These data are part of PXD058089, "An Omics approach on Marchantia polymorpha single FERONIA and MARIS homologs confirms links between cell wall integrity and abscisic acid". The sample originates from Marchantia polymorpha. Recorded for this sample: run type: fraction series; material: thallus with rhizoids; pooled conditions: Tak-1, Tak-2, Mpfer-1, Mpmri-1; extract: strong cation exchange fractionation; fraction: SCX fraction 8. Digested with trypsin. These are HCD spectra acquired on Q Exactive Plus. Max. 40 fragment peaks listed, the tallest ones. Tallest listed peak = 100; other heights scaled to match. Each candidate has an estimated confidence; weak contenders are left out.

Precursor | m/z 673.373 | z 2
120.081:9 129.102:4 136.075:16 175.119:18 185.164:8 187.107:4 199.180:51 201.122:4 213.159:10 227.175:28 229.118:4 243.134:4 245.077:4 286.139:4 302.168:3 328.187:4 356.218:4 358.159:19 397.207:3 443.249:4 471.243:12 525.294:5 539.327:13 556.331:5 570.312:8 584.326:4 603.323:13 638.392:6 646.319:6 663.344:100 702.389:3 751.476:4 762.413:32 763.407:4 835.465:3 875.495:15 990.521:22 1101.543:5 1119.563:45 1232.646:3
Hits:
  LLEDLVPYLDR - very high, 99%
Theoretical neutral mass: 1344.7289 Da | Explained intensity: 82% | Cleavages seen: 7 of 10 | Neutral mass: 1344.731 Da | Residues the ladder does not order: P7-D10
Fragment matches:
  136.075 immonium Y
  175.119 y1
  185.164 int. LV-CO
  199.180 a2
  201.122 int. DL-CO
  213.159 int. LV
  227.175 b2
  229.118 int. DL
  243.134 int. LE
  245.077 int. ED
  328.187 int. DLV
  356.218 b3
  358.159 int. LED
  443.249 a4
  471.243 b4
  556.331 a5
  584.326 b5
  646.319 y5-NH3
  663.344 y5
  762.413 y6
  875.495 y7
  990.521 y8
  1119.563 y9
  1232.646 y10